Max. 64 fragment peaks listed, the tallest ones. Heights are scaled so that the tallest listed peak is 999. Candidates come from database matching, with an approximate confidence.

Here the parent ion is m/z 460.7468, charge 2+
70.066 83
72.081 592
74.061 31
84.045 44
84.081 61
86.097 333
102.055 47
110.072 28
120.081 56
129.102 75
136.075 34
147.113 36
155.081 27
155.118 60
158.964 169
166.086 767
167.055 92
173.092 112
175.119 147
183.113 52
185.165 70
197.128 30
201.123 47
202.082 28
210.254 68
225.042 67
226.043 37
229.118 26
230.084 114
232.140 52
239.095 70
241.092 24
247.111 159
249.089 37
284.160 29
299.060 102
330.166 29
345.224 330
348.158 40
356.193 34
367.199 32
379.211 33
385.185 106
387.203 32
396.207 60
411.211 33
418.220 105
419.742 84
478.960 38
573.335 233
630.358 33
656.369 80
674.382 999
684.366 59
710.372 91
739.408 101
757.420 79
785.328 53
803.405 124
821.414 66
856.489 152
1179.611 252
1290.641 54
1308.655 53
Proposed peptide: VM(ox)TLDLGR (0.99)
Chemical formula: C38H69N11O13S; Monoisotopic mass: 919.4797 Da; Mass error: -0.7 ppm; Explained intensity: 49%; Bond coverage: 6 of 7; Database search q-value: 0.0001; Source protein: Peptide/opine/nickel ABC uptake transporter, permease protein (appB, A0A060HH10); Location: 98-105; Precursor neutral mass: 919.479 Da; Residues the ladder does not order: L4-D5
Annotated peaks:
| m/z | ion |
|---|---|
| 72.081 | immonium V |
| 74.061 | immonium T |
| 86.097 | immonium L/I |
| 175.119 | y1 |
| 183.113 | b2-CH4SO |
| 201.123 | int. LD-CO |
| 229.118 | int. LD |
| 232.140 | y2 |
| 247.111 | b2 |
| 249.089 | int. M(ox)T |
| 284.160 | b3-CH4SO |
| 330.166 | int. TLD |
| 345.224 | y3 |
| 348.158 | b3 |
| 379.211 | y7-CH4SO(2+) |
| 411.211 | y7(2+) |
| 573.335 | y5 |
| 656.369 | y6-H2O |
| 674.382 | y6 |
| 757.420 | y7-CH4SO |
| 803.405 | y7-H2O |
| 821.414 | y7 |

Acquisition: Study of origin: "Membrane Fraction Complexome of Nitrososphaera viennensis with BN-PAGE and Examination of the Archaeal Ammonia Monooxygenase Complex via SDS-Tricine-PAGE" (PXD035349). Sample: Nitrososphaera viennensis EN76. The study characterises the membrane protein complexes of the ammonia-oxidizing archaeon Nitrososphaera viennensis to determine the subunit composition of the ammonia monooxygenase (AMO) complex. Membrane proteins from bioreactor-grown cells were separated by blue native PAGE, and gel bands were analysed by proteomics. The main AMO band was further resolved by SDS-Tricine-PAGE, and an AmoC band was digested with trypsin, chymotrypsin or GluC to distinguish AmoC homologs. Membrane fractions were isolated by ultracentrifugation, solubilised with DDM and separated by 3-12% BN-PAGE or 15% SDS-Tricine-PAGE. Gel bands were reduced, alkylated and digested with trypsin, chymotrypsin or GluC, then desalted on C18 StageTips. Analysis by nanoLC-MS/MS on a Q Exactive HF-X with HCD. The sample: strain: EN76; material: membrane fraction; medium: freshwater medium with ammonium chloride and pyruvate; setting: continuous bioreactor culture; extract: n-dodecyl-beta-D-maltoside solubilised membrane proteins, gel bands. Digestion: trypsin. Peaks come from MaxQuant's processed lists, in which most multiply charged fragments are given as 1+.